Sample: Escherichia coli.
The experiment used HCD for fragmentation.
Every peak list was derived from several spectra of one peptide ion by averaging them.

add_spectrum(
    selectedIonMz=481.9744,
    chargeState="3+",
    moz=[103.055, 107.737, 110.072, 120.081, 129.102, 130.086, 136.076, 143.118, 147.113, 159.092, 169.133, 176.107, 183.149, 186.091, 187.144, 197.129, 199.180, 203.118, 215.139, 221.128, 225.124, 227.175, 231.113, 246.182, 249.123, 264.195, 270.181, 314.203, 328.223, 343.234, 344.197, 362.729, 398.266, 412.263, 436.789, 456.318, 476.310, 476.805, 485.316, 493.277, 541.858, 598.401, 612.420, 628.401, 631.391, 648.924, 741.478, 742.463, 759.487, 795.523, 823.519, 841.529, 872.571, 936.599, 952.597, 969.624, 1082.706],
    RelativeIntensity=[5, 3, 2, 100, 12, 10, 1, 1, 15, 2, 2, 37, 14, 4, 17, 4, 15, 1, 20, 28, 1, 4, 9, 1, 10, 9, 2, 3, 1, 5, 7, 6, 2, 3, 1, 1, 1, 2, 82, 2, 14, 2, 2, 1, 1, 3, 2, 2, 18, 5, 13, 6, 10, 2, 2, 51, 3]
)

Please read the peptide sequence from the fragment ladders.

For the precursor at m/z 481.9744 in charge state 3+, the neutral mass is 1442.901 Da.

y ladder, starting at 19.018 for water plus a proton, read from the C-terminus:
y1 147.113: +128.095 = K
y2 246.182: +99.069 = V
y3 343.234: +97.052 = P
y4 456.318: +113.084 = L/I
y5 612.420: +156.102 = R
y6 759.487: +147.067 = F
y7 872.571: +113.084 = L/I
y8 969.624: +97.053 = P
y9 1082.706: +113.082 = L/I
Delta (MH+ - last y): 361.20 = an unread stretch

Partial sequence: <361.20>LPLFRLPVK. Any L could be I.

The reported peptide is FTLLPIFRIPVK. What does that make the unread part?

361.20 Da is FTL, whose residues add up to 361.200.
Peptide mass: 1442.901 Da (calculated).

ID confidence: 0.99
Labelled peaks:
- y1+ +K, 147.113
- y2+ +V, 246.182
- y3+ +P, 343.234
- y4+ +I, 456.318
- y5+ +R, 612.420
- y6+ +F, 759.487
- y7+ +I, 872.571
- y7++, 436.789
- y8+ +P, 969.624
- y8++, 485.316
- y9+ +L, 1082.706
- y9++, 541.858
- y10++ +L, 598.401
- y11++ +T, 648.924
- b2+ +FT, 249.123
- y1-H2O+, 129.102
- y1-NH3+, 130.086
- y6-NH3+, 742.463
- y8-NH3+, 952.597
- y8-NH3++, 476.805
- b2-H2O+, 231.113
- b3-H2O+, 344.197
- a2+, 221.128
- internal-PV-CO, 169.133
- internal-TL-CO, 187.144
- internal-PV, 197.129
- internal-LL-CO, 199.180
- internal-TL, 215.139
- internal-LL, 227.175
- internal-TLL, 328.223
- imm F, 120.081